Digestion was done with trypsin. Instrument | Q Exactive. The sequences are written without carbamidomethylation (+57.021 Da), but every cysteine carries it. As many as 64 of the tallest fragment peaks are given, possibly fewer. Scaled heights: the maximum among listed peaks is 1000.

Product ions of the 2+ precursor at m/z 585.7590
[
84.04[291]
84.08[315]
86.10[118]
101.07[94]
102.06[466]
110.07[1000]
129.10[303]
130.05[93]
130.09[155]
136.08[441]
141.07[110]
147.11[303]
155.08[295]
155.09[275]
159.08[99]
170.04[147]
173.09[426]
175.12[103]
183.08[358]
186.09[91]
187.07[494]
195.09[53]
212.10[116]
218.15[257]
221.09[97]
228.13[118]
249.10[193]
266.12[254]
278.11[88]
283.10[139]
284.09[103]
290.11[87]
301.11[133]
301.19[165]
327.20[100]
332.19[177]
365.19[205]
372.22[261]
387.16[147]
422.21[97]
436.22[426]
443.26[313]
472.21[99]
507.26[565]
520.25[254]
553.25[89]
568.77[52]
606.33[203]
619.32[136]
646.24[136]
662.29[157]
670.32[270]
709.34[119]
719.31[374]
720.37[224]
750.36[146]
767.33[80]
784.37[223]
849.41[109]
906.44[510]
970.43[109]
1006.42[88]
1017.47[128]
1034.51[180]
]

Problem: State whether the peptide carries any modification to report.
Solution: No reportable modification.

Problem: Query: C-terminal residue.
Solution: Lysine [K].

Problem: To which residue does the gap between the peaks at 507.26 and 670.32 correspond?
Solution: The residue mass of tyrosine (Y) is 163.06, which matches the gap of 163.06.

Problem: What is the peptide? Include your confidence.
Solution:
1. EAGENYSAMAK (secure)

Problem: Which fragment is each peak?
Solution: 507.26 [y5]; 102.06 [a1]; 136.08 [imm(Y)]; 173.09 [a2]; 183.08 [b2-H2O]; 84.08 [imm(K-NH3)]; 147.11 [y1]; 129.10 [y1-H2O]; 84.04 [imm(E-H2O)]; 670.32 [y6]; 218.15 [y2]; 784.37 [y7]; 130.09 [y1-NH3]; 283.10 [int(GEN-H2O)]; 646.24 [b6-H2O]; 301.11 [int(GEN)]; 970.43 [y9]; 290.11 [int(SAM)]; 767.33 [y7-NH3]